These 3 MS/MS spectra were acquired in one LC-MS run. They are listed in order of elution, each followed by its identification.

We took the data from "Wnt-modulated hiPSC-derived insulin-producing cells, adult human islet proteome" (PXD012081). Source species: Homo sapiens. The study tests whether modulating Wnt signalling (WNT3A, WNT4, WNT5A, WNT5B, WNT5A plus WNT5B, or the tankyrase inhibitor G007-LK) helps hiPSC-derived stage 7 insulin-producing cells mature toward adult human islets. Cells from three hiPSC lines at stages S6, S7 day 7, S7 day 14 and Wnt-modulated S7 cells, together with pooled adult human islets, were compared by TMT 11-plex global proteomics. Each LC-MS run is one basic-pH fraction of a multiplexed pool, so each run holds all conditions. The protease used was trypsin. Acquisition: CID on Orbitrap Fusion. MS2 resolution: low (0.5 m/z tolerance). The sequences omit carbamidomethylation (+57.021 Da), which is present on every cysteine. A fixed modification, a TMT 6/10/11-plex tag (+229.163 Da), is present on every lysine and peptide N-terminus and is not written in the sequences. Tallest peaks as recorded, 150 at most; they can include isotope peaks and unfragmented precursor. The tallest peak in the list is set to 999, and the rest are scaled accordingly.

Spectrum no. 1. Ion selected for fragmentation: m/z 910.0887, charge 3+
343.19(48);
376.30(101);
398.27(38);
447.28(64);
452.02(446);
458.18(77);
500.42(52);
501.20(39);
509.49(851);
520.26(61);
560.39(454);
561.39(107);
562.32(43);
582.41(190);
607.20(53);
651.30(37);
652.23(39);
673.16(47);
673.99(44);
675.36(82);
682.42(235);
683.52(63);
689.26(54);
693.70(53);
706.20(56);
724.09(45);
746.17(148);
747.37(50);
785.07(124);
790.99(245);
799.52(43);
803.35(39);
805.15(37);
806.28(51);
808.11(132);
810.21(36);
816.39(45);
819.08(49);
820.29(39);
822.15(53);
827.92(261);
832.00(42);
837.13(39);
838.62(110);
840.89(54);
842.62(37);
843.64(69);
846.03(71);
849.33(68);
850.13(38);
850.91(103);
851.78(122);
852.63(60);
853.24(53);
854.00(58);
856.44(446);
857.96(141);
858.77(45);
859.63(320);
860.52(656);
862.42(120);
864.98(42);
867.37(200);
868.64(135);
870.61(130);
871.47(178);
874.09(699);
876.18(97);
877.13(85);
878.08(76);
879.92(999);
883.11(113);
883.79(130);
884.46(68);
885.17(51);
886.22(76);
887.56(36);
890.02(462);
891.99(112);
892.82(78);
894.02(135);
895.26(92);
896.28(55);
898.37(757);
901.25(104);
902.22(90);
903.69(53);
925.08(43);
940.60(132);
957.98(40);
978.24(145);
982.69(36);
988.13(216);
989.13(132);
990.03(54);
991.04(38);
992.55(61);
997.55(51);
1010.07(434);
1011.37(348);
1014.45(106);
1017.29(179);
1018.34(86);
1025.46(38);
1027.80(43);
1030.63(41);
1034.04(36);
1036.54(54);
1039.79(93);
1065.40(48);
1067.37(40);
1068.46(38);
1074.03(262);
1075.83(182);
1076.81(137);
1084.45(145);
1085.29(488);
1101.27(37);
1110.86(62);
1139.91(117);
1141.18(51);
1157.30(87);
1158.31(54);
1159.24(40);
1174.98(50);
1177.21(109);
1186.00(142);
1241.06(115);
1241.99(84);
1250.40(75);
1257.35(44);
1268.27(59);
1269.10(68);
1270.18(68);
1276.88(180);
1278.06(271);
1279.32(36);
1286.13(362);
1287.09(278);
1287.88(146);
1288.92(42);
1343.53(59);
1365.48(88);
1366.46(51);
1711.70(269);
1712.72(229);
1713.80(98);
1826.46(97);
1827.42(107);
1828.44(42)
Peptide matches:
* ECCHGDLLECADDRADLAK plus a sodium ion in place of a proton (+21.982 Da), site not determined (prob. 90%)
Peak annotations: 509.49 (y7++), 1085.29 (b16++), 560.39 (y3+), 452.02 (y6++), 856.44 (b12++), 1010.07 (b6+), 859.63 (y13++), 1711.70 (b12+), 682.42 (y10++), 1712.72 (b12+ isotope), 867.37 (a5+), 1177.21 (b18++), 561.39 (y3+ isotope), 1014.45 (y16++), 376.30 (y1+), 1365.48 (b9+), 675.36 (y4+), 447.28 (y2+), 1366.46 (b9+ isotope)

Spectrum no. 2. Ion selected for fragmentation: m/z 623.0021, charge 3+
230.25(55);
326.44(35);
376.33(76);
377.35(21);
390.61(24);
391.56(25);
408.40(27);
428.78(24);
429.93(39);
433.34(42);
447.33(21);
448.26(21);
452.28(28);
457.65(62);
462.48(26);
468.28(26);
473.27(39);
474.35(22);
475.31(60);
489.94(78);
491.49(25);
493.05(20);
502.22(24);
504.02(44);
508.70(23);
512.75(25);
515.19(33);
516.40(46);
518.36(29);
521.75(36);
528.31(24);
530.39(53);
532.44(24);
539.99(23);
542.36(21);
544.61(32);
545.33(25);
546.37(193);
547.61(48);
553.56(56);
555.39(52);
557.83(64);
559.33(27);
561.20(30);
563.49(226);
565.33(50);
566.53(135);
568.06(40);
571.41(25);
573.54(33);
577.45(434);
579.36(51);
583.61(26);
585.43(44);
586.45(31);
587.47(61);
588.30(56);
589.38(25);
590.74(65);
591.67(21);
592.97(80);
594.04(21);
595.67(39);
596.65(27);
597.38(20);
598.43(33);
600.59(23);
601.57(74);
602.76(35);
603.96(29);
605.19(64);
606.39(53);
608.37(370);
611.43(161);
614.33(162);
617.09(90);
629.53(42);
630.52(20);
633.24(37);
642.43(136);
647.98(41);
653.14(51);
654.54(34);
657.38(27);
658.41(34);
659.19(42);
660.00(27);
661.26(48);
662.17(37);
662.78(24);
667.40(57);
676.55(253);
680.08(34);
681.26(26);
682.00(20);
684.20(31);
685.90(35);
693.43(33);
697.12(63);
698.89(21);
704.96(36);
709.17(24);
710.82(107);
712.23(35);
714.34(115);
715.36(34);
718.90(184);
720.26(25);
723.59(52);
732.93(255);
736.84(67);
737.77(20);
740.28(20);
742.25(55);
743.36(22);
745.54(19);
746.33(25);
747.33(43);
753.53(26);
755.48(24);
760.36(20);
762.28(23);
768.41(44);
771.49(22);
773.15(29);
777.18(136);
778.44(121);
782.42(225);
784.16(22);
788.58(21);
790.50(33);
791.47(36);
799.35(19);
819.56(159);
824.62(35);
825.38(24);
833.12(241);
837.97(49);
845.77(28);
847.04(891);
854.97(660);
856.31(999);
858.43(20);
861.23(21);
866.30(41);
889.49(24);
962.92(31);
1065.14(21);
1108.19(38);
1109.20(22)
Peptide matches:
* GSTAPVGGGAFPTIVER with a sodium ion in place of a proton (+21.982 Da) (unlocalised) (prob. 90%)
Peak annotations: 856.31 (b8+), 847.04 (b16++), 563.49 (y11++), 546.37 (b4+), 566.53 (b11++), 714.34 (a6+), 617.09 (precursor-H2O+++), 475.31 (b3+), 799.35 (b7+)

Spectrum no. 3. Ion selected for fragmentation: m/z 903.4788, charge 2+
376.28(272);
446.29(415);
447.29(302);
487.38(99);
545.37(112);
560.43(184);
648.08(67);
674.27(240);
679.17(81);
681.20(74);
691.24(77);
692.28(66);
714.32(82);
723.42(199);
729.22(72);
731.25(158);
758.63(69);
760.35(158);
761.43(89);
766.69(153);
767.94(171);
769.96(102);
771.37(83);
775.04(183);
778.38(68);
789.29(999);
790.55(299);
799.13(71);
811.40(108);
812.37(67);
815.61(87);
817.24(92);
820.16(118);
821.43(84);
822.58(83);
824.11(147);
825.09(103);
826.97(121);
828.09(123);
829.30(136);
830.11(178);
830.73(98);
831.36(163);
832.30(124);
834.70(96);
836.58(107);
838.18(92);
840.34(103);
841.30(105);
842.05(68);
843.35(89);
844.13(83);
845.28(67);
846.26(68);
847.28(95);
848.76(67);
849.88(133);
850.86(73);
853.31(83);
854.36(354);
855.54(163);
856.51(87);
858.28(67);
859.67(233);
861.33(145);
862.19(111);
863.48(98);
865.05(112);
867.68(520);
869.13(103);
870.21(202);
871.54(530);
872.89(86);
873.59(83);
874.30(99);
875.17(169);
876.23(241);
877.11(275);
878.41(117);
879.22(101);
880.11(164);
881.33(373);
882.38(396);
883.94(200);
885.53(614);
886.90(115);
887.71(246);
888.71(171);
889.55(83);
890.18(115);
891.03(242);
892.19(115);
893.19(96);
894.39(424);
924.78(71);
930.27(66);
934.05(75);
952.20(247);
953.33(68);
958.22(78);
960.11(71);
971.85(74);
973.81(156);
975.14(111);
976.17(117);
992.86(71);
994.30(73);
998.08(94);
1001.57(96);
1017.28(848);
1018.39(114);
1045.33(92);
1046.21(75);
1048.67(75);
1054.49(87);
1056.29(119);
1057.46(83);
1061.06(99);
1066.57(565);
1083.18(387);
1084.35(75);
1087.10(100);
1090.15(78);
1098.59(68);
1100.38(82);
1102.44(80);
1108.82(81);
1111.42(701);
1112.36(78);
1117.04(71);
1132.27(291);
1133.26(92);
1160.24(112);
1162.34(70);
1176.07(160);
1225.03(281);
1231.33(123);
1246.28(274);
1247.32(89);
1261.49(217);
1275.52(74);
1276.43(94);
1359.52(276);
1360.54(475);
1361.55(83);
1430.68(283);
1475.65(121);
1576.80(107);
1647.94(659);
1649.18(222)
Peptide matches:
* TDVEDYMYLAK (prob. 90%)
Modifications: only the fixed ones
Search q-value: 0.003
Order not shown by the fragments: none
Peak annotations: 789.29 (b5+), 1017.28 (y6+), 1360.54 (y9+), 894.39 (precursor-H2O++), 446.29 (b2+), 1083.18 (b7+), 854.36 (y5+), 1132.27 (y7+), 1430.68 (b10+), 1359.52 (b9+), 1246.28 (b8+), 376.28 (y1+), 952.20 (b6+), 674.27 (b4+), 1261.49 (y8+), 723.42 (y4+), 560.43 (y3+), 855.54 (y5+ isotope), 1475.65 (y10+), 1018.39 (y6+ isotope), 545.37 (b3+), 1133.26 (y7+ isotope), 1247.32 (b8+ isotope), 1361.55 (y9+ isotope), 1084.35 (b7+ isotope), 953.33 (b6+ isotope)